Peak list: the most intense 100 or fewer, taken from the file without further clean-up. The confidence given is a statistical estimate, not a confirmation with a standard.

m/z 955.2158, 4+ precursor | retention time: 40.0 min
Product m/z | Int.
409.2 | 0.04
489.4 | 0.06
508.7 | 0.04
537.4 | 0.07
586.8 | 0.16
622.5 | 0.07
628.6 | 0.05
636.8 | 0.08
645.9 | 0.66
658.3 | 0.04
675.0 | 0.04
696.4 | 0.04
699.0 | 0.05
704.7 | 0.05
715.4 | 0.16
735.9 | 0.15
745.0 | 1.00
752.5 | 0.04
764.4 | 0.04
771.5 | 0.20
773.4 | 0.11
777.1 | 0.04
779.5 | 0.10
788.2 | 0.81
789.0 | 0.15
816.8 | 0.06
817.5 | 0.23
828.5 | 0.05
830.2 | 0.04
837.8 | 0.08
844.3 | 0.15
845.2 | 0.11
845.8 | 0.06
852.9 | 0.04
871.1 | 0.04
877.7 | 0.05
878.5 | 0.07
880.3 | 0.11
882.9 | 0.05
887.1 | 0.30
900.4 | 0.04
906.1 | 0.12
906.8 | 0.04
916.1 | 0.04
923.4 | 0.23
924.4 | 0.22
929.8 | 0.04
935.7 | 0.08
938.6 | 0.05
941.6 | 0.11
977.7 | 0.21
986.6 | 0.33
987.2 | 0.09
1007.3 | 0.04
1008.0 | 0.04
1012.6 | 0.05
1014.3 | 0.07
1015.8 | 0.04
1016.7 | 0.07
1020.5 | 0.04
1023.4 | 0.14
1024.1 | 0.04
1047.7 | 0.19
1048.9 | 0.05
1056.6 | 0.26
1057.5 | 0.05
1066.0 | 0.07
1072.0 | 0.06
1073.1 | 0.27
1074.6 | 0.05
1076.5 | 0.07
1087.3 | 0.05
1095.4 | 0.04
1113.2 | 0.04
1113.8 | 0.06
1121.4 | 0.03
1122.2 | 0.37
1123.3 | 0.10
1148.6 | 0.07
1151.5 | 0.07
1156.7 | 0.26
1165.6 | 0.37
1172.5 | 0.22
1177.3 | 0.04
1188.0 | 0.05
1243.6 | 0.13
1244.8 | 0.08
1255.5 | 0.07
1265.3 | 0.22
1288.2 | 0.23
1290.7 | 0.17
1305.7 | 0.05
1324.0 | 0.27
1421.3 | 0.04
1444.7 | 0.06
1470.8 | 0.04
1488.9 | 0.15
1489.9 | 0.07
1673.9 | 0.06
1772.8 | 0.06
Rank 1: [TMT6plex]-VEEGAEGDGVASNTQVQASALSPTPSEC[Carbamidomethyl]PESQK[TMT6plex] (near certain)
Mods: a TMT 6/10/11-plex tag on the N-terminus, carbamidomethylation on C28 and a TMT 6/10/11-plex tag on K33; Molecular formula: C152[13C]8H259N41[15N]2O62S; Explained intensity: 58%; Backbone bonds with an ion: 15 of 32; Protein: Opioid growth factor receptor (Ogfr, Q99PG2); Protein positions: 431-463; Observed mass: 3816.834 Da; Order taken from the database: V1-A5, G7-D8, G9-V10, S12-N13, Q17-A18, S19-L21, P23-T24, P25-E27, P29-K33
Identified fragments:
* 745.0 = y11^2+
* 788.2 = y12^2+
* 645.9 = y9^2+
* 1122.2 = b21^2+
* 1165.6 = b22^2+
* 986.6 = b18^2+
* 887.1 = b16^2+
* 1073.1 = y18^2+
* 1324.0 = y23^2+
* 1156.7 = b22-H2O^2+
* 1056.6 = b20-H2O^2+ or b9-NH3
* 817.5 = y5
* 1288.2 = y22^2+
* 1172.5 = b10
* 977.7 = b18-H2O^2+ or y6
* 1290.7 = y9
* 715.4 = b5
* 1488.9 = y11
* 844.3 = b6
* 1023.4 = y17^2+
* 1243.6 = b11
* 773.4 = b14^2+
* 1016.7 = b8
* 1489.9 = y11 M+1
* 1772.8 = b16
* 1673.9 = b15
* 1444.7 = b13
* 1470.8 = y11-H2O
* 1421.3 = b27^2+

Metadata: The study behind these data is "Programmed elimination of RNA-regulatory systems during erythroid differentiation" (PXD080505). Species listed for the study: Homo sapiens and Mus musculus. Experimental condition: material: sorted blood reticulocytes; method: TMT multiplexed, SPS-MS3 with FAIMS; fraction: BPRP fraction 04. Proteins were subjected to digestion with trypsin. Fragmentation mode: CID. The fragment scans are low resolution (about ±0.5 m/z).